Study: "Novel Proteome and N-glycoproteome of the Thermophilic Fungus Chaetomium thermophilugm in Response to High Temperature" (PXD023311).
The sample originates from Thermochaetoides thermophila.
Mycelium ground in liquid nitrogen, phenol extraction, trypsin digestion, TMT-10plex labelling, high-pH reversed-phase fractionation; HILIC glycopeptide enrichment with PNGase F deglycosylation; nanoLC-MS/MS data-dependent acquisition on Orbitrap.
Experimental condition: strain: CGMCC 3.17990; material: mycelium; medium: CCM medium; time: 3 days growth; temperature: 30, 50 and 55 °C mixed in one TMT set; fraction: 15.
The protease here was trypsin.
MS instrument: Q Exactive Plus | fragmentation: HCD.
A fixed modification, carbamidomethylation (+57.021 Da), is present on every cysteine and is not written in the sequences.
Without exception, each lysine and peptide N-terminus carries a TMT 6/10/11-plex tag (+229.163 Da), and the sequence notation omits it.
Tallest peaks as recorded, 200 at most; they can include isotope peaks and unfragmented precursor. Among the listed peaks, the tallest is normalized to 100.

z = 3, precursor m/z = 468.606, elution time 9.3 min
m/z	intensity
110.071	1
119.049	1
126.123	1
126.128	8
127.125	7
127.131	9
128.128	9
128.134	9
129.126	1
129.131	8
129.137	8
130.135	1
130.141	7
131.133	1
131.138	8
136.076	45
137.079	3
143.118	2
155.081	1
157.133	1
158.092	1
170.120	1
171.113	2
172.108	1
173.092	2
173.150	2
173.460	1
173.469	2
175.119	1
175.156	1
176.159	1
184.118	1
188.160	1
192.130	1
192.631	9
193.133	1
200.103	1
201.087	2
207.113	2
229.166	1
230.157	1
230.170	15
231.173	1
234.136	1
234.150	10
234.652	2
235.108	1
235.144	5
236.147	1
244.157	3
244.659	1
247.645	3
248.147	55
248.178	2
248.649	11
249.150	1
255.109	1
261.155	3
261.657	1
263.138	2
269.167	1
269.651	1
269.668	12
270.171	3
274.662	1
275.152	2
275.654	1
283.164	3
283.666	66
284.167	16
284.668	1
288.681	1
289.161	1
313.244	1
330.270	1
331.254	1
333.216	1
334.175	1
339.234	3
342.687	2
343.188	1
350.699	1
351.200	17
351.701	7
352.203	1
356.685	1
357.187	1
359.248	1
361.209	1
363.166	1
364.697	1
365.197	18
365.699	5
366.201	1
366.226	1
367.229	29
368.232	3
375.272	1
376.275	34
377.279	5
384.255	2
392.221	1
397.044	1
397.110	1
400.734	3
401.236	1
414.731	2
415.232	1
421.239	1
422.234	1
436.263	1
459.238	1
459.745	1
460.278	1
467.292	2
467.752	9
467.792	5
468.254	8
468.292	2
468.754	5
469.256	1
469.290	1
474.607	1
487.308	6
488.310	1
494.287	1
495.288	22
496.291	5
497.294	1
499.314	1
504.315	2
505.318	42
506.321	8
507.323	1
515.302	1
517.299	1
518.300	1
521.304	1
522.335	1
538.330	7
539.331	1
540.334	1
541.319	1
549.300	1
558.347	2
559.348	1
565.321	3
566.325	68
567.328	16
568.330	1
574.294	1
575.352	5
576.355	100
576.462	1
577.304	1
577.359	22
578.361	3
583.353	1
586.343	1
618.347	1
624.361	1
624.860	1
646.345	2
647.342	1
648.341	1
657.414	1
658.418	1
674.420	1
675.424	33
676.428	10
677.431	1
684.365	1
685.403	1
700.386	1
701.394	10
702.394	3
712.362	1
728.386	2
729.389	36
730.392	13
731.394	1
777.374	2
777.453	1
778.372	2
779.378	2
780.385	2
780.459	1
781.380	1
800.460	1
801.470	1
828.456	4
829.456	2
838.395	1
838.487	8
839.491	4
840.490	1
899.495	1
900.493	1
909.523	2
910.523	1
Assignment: HQAYVAEK [very strong, 99%]
Formula: C58[13C]8H104N14[15N]2O17; Theoretical neutral mass: 1402.7974 Da; Matched intensity: 83%; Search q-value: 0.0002; From protein: Fructose-bisphosphate aldolase (CTHT_0050360, G0SD09); Residues: 227-234; Species: Chaetomium thermophilum; Order taken from the database: none
Assignments: [(110.07, "immonium H"), (126.12, "reporter"), (126.13, "reporter"), (127.13, "reporter"), (127.13, "reporter"), (128.13, "reporter"), (128.13, "reporter"), (129.13, "reporter"), (129.13, "reporter"), (129.14, "reporter"), (130.14, "reporter"), (130.14, "reporter"), (131.13, "reporter"), (131.14, "reporter"), (136.08, "immonium Y"), (137.08, "immonium Y 13C"), (143.12, "internal VA-CO"), (171.11, "internal VA"), (172.11, "internal QA-CO"), (173.09, "internal AE-CO"), (184.12, "b1²⁺"), (200.10, "internal QA"), (201.09, "internal AE"), (207.11, "internal AY-CO"), (230.17, "cleaved tag"), (231.17, "cleaved tag 13C"), (235.11, "internal AY"), (235.14, "internal YV-CO"), (236.15, "internal YV-CO 13C"), (244.16, "y2-H2O²⁺"), (244.66, "y2-H2O²⁺ 13C"), (248.15, "b2²⁺"), (248.65, "b2²⁺ 13C"), (249.15, "b2²⁺ 13C2"), (263.14, "internal YV"), (274.66, "b3-H2O²⁺"), (275.15, "b3-NH3²⁺"), (275.65, "b3-NH3²⁺ 13C"), (283.67, "b3²⁺"), (284.17, "b3²⁺ 13C"), (284.67, "b3²⁺ 13C2"), (288.68, "y3²⁺"), (334.18, "internal AYV"), (339.23, "a1"), (356.69, "b4-NH3²⁺"), (357.19, "b4-NH3²⁺ 13C"), (359.25, "y1-NH3"), (363.17, "internal QAY"), (365.20, "b4²⁺"), (365.70, "b4²⁺ 13C"), (366.20, "b4²⁺ 13C2"), (367.23, "b1"), (368.23, "b1 13C"), (376.28, "y1"), (377.28, "y1 13C"), (414.73, "b5²⁺"), (415.23, "b5²⁺ 13C"), (487.31, "y2-H2O"), (488.31, "y2-H2O 13C"), (495.29, "b2"), (496.29, "b2 13C"), (497.29, "b2 13C2"), (505.32, "y2"), (506.32, "y2 13C"), (507.32, "y2 13C2"), (538.33, "a3"), (539.33, "a3 13C"), (540.33, "a3 13C2"), (549.30, "b3-NH3"), (558.35, "y3-H2O"), (559.35, "y3-H2O 13C"), (566.33, "b3"), (567.33, "b3 13C"), (568.33, "b3 13C2"), (576.36, "y3"), (577.36, "y3 13C"), (578.36, "y3 13C2"), (657.41, "y4-H2O"), (658.42, "y4-H2O 13C"), (675.42, "y4"), (676.43, "y4 13C"), (677.43, "y4 13C2"), (701.39, "a4"), (702.39, "a4 13C"), (712.36, "b4-NH3"), (729.39, "b4"), (730.39, "b4 13C"), (731.39, "b4 13C2"), (800.46, "a5"), (801.47, "a5 13C"), (828.46, "b5"), (829.46, "b5 13C"), (838.49, "y5"), (839.49, "y5 13C"), (840.49, "y5 13C2"), (899.50, "b6"), (900.49, "b6 13C"), (909.52, "y6"), (910.52, "y6 13C")]